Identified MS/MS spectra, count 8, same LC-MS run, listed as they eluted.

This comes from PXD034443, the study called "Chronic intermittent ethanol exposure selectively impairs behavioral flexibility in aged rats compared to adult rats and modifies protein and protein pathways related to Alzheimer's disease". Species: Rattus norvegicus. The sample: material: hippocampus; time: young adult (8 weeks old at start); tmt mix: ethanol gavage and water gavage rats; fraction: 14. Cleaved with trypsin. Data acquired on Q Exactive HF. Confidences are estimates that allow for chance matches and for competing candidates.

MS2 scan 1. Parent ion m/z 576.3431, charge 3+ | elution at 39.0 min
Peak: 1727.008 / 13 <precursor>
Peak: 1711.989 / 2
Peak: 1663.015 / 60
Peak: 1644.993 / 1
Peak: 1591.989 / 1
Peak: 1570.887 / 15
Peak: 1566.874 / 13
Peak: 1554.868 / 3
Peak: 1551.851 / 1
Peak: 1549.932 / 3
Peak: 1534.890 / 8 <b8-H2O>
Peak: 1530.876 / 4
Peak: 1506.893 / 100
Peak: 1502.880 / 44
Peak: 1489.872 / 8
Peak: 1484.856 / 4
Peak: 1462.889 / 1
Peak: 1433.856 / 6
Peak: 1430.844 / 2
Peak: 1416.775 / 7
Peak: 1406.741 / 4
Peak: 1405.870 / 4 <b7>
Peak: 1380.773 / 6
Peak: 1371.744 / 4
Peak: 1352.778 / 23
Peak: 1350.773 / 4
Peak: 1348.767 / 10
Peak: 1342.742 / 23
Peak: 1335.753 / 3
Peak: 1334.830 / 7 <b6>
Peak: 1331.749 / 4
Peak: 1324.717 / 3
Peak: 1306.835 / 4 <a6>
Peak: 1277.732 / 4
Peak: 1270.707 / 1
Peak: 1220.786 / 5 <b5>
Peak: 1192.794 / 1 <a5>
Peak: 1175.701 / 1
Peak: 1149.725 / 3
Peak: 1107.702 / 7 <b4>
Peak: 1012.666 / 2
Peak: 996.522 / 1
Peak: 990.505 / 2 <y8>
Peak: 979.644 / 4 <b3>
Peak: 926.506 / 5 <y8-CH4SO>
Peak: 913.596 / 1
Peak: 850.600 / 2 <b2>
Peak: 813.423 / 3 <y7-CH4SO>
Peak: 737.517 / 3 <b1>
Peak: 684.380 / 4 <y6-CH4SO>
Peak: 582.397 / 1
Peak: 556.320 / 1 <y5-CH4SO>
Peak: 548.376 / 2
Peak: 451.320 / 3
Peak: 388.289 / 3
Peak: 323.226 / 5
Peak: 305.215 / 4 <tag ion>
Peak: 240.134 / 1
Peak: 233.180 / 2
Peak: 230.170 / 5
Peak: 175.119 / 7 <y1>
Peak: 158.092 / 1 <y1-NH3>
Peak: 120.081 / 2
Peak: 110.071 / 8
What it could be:
- [+304.2071]-K[+304.2071]LEQLNAM[+15.9949]R	90%
Chemical formula: C62[13C]14H133N17[15N]4O21S; Backbone bonds with an ion: 8 of 8; Protein match: Protein unc-13 homolog A (Unc13a, Q62768)

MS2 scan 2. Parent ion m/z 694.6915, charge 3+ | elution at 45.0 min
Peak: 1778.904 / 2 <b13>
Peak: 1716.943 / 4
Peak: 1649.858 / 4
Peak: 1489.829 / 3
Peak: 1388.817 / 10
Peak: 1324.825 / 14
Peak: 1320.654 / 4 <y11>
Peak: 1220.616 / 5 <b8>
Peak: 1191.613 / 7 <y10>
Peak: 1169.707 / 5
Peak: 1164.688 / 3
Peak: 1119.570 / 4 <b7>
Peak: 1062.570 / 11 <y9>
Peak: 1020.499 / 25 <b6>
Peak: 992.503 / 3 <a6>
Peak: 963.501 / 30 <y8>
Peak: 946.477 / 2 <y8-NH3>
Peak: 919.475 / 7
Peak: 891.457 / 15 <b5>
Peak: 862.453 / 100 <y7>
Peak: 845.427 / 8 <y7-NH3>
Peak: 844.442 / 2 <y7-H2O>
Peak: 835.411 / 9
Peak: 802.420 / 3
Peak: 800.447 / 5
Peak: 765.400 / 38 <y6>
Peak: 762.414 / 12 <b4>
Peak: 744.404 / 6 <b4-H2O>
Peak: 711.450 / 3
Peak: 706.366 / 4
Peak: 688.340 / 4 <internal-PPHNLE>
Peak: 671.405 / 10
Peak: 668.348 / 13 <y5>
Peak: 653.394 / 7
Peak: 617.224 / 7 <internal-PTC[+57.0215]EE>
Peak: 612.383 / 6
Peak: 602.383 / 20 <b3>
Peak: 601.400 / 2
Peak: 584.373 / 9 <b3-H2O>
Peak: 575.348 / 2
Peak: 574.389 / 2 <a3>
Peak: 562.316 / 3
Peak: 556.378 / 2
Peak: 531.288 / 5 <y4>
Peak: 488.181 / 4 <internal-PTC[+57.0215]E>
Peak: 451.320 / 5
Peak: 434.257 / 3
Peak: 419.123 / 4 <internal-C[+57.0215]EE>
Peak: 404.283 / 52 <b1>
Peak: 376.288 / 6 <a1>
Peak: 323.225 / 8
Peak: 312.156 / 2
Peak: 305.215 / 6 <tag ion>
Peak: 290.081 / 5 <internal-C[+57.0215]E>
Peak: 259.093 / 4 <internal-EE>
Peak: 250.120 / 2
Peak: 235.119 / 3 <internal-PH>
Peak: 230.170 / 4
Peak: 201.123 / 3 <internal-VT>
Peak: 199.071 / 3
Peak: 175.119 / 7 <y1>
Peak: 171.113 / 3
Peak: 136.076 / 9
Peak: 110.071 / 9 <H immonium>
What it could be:
- [+304.2071]-VPTC[+57.0215]EEVTPPHNLER	99%
Chemical formula: C83[13C]7H145N23[15N]2O29S; Backbone bonds with an ion: 12 of 14; Protein match: Retinoblastoma-like protein 2 (Rbl2, O55081)

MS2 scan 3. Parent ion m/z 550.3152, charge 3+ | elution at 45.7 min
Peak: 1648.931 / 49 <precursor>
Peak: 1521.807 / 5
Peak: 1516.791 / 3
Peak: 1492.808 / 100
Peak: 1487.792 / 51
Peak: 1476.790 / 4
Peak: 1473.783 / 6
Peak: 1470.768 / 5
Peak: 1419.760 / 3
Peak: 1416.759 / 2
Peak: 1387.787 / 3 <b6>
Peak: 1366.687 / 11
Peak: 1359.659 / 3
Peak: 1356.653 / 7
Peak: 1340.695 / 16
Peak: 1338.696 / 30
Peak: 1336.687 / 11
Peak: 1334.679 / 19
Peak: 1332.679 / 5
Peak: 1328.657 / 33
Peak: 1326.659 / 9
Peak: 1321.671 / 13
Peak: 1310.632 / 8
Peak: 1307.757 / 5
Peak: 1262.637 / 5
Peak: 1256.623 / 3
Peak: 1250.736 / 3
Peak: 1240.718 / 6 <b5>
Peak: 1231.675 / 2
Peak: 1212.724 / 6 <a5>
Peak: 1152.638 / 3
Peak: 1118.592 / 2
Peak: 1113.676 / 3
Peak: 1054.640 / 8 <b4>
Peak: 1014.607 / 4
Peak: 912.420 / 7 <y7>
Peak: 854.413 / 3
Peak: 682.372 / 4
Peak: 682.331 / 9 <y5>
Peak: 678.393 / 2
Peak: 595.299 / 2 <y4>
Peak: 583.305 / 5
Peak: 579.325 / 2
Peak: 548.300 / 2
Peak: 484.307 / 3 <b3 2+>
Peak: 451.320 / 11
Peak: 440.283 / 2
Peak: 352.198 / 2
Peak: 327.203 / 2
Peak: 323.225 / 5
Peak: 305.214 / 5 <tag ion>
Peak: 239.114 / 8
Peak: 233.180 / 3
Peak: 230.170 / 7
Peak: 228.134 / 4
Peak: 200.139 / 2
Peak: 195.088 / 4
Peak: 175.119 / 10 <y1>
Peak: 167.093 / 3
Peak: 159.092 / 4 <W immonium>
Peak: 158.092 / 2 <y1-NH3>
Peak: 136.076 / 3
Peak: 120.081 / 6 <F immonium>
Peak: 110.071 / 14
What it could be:
- [+304.2071]-K[+304.2071]TESWFSR	90%
Chemical formula: C63[13C]14H119N15[15N]4O20; Backbone bonds with an ion: 6 of 7

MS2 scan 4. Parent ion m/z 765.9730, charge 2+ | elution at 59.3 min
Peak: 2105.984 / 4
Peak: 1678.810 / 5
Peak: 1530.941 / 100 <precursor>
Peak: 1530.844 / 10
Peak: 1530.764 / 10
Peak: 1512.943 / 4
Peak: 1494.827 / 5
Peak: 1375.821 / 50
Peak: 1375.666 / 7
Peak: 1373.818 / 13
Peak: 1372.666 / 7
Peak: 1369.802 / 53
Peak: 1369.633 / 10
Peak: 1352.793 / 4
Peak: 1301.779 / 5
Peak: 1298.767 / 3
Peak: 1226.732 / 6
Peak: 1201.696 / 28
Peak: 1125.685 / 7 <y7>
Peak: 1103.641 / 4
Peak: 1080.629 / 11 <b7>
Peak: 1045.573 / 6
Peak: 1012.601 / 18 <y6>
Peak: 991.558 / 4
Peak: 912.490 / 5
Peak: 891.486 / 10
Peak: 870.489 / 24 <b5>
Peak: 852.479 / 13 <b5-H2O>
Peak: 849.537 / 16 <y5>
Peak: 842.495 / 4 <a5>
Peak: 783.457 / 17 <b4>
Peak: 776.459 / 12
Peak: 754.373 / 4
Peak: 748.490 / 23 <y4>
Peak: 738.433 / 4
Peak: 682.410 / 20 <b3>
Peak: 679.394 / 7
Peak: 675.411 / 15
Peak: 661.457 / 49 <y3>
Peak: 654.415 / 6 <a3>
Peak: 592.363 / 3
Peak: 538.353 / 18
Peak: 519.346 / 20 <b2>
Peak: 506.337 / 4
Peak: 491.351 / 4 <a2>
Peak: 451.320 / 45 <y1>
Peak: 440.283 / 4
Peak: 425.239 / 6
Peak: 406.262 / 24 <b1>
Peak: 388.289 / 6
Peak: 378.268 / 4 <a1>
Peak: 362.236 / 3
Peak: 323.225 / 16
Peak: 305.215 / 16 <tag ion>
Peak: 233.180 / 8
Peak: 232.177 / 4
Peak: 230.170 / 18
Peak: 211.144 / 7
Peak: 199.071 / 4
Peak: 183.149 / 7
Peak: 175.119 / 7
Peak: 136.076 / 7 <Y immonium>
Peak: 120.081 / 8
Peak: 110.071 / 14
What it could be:
- [+304.2071]-TIYTSPIK[+304.2071]	99%
Chemical formula: C59[13C]14H121N11[15N]4O19; Backbone bonds with an ion: 6 of 7

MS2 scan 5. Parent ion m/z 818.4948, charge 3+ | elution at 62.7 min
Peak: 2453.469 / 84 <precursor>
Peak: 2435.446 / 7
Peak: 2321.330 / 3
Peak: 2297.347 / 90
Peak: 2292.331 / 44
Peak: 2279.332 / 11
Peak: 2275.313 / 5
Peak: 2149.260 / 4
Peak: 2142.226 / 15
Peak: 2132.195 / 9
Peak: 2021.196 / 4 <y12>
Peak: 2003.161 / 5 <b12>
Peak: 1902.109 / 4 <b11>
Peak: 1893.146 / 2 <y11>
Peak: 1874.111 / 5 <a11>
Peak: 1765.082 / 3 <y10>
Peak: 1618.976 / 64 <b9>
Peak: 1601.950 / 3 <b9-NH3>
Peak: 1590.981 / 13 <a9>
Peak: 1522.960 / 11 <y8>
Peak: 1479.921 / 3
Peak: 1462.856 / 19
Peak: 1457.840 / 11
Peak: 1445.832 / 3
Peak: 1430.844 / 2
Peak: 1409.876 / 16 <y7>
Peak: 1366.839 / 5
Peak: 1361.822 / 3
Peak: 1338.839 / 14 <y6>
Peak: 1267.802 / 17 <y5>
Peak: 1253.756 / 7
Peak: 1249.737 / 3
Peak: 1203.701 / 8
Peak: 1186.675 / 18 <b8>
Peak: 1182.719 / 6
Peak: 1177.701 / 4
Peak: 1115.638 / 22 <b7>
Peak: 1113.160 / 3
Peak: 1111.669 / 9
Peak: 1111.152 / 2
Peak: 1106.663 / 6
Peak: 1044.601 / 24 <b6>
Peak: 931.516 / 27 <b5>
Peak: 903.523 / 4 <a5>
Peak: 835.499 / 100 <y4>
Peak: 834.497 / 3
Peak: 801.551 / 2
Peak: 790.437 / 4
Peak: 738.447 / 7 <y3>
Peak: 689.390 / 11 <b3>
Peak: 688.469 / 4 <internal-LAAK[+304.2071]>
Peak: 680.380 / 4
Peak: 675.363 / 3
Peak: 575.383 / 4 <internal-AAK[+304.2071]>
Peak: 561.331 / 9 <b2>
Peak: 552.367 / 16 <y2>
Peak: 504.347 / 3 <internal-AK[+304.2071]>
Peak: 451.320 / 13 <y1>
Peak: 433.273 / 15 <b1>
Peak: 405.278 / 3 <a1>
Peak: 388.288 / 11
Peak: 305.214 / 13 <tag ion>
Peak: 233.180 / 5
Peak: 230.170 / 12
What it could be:
- [+304.2071]-QQQEILAAK[+304.2071]PWTK[+304.2071]	99%
Chemical formula: C94[13C]21H188N22[15N]6O29; Backbone bonds with an ion: 11 of 12; Protein match: COP9 signalosome complex subunit 5 (Cops5, F7EUU4)

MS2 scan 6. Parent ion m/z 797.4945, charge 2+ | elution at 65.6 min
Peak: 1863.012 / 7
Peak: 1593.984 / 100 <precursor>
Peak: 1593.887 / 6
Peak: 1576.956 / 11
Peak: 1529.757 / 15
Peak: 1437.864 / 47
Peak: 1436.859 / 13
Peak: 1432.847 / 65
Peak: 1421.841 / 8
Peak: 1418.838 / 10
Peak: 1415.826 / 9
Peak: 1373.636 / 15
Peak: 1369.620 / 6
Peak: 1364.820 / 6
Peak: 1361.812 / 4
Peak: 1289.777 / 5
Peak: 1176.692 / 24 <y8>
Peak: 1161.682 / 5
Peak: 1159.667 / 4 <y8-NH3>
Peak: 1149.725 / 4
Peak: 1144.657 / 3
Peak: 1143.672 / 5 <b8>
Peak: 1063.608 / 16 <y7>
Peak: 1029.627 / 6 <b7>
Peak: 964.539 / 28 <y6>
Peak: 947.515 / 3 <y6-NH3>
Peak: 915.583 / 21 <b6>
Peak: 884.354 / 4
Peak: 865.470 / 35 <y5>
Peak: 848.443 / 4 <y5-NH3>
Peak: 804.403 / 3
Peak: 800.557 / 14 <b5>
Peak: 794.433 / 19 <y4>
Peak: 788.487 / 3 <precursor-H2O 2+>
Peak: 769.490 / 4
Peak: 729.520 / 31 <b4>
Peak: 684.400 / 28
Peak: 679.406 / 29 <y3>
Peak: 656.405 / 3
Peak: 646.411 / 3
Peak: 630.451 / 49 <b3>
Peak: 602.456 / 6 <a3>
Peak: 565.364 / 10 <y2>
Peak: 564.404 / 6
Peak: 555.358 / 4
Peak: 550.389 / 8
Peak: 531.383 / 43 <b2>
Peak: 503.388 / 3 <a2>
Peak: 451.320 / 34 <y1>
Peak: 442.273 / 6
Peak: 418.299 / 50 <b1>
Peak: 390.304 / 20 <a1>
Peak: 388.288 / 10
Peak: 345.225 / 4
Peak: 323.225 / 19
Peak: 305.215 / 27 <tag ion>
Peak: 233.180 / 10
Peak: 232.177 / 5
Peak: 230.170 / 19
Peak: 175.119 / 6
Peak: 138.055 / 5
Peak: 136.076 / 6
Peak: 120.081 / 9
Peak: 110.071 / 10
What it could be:
- [+304.2071]-ILVVADNNK[+304.2071]	99%
Chemical formula: C59[13C]14H126N14[15N]4O20; Backbone bonds with an ion: 8 of 8; Protein match: Plastin 1 (Pls1, A0A0G2QC04)

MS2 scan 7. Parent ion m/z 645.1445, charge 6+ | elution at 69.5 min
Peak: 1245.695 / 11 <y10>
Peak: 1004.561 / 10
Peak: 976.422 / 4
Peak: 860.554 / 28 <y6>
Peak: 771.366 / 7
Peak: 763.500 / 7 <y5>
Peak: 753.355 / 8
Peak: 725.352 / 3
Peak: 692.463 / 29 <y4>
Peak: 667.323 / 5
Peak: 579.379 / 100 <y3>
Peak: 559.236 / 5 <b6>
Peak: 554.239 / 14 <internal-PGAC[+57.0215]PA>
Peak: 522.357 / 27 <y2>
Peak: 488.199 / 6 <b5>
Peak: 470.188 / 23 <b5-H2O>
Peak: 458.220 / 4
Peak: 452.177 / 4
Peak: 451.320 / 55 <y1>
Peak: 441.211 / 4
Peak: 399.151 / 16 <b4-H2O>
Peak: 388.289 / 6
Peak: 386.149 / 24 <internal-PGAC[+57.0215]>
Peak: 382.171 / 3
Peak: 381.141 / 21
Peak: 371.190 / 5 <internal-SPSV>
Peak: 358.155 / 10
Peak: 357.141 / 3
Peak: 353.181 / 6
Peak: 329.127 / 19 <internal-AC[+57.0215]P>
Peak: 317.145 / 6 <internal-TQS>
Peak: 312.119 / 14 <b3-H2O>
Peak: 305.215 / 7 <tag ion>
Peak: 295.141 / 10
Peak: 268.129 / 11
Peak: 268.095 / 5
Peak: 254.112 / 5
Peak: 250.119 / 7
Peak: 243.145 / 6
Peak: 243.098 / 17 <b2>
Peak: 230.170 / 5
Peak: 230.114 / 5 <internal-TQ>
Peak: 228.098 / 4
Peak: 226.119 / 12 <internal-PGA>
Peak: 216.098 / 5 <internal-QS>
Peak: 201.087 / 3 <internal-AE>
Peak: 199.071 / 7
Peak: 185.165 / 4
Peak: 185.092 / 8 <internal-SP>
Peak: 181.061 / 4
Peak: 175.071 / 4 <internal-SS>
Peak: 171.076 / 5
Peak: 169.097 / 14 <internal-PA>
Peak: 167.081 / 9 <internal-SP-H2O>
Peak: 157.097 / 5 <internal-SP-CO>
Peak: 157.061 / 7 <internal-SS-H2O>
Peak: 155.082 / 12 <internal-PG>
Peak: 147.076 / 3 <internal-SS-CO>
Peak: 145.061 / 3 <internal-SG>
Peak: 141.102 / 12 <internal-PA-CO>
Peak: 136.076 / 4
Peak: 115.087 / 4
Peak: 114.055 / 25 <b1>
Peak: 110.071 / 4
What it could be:
- [+42.0106]-AESSAATQSPSVSSSSSGAEPSTLGGGGGSPGAC[+57.0215]PALGAK[+304.2071]	90%
Chemical formula: C151[13C]7H258N44[15N]2O64S; Backbone bonds with an ion: 11 of 39; Protein match: Reticulon-3 (Rtn3, Q6RJR6)

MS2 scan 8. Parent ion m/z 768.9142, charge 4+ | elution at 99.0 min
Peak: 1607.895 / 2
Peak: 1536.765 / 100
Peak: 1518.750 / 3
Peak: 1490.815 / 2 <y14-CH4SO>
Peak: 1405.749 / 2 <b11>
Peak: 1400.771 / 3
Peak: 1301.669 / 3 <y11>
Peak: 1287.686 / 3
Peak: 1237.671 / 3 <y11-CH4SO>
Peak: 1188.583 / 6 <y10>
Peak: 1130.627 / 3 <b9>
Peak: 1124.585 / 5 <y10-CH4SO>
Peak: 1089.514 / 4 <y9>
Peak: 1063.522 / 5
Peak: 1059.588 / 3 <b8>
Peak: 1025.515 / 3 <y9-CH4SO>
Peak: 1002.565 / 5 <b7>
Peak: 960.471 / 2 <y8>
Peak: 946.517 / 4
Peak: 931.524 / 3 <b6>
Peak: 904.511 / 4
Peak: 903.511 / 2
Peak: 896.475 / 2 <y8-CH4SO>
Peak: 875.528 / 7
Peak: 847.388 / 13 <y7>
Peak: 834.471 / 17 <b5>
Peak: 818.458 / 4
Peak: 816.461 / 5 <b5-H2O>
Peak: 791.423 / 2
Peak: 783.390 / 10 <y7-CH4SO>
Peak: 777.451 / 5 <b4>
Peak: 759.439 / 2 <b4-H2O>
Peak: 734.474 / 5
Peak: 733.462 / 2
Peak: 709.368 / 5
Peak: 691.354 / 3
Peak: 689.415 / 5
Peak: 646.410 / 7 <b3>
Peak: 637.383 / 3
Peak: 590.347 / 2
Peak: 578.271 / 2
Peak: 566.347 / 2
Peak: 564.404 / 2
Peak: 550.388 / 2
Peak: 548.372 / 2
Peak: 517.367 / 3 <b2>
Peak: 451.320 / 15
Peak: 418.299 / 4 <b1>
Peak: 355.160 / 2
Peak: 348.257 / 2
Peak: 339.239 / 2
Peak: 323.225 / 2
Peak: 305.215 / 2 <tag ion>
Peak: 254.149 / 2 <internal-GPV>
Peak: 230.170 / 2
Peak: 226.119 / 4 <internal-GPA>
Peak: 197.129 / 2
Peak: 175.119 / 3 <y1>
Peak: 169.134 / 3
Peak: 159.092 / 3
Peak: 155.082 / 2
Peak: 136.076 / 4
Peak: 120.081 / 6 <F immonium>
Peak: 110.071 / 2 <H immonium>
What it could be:
- [+304.2071]-LVEMGPAGAQFLGPVIVEIPHFGSM[+15.9949]R	99%
Chemical formula: C134[13C]7H223N33[15N]2O37S2; Backbone bonds with an ion: 16 of 25